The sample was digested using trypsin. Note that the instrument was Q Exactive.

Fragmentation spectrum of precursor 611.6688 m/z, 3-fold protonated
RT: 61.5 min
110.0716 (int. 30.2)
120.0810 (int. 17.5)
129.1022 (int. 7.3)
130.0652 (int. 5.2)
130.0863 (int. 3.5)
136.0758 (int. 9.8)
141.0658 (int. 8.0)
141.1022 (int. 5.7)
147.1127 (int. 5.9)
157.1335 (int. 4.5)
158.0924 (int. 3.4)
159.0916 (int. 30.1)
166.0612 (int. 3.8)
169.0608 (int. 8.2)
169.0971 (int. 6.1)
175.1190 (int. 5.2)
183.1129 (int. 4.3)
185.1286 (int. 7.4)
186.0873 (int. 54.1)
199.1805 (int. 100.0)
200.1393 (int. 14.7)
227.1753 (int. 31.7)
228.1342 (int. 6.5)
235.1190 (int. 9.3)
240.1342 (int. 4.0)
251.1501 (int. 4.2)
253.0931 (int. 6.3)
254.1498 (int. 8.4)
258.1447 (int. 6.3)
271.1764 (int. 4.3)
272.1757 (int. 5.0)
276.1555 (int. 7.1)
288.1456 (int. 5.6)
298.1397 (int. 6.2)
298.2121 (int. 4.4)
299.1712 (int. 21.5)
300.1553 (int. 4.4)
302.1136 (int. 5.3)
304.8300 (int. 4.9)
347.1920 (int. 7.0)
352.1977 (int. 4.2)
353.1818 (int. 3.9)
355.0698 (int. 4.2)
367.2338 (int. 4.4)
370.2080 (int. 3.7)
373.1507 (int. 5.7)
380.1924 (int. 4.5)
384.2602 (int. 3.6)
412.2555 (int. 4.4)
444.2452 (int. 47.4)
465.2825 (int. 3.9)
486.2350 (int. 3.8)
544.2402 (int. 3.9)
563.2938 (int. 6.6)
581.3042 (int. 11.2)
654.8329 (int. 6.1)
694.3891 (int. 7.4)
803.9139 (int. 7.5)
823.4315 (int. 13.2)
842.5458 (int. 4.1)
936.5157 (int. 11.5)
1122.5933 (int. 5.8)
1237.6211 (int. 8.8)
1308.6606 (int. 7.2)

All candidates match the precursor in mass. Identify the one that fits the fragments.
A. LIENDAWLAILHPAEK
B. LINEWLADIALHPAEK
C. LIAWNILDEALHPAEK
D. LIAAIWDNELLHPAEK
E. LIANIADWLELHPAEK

The answer is E, LIANIADWLELHPAEK. The matched b and y ions number 8 for A, 8 for B, 10 for C, 10 for D and 16 for E.

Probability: 0.99
Peak assignments: Imm-H at 110.0716, y_1-18 at 129.1022, y_1-17 at 130.0863, internal PA-28 at 141.1022, y_1 at 147.1127, internal IA-28 at 157.1335, internal AN-28 at 158.0924, Imm-W at 159.0916, internal PA at 169.0971, internal IA at 185.1286, internal AN at 186.0873, a_2 at 199.1805, internal NI-28 at 200.1393, b_2 at 227.1753, internal NI at 228.1342, internal HP at 235.1190, internal LH at 251.1501, y_2-18 at 258.1447, y_2 at 276.1555, internal PAE at 298.1397, b_3 at 298.2121, internal IAN at 299.1712, internal IAD at 300.1553, internal DW at 302.1136, y_3 at 347.1920, internal ANIA at 370.2080, internal ADW at 373.1507, internal ELH at 380.1924, a_4 at 384.2602, b_4 at 412.2555, y_4 at 444.2452, internal IADW at 486.2350, internal DWLE at 544.2402, y_5-18 at 563.2938, y_5 at 581.3042, y_11(2+) at 654.8329, y_6 at 694.3891, y_14(2+) at 803.9139, y_7 at 823.4315, y_8 at 936.5157, y_9 at 1122.5933, y_10 at 1237.6211, y_11 at 1308.6606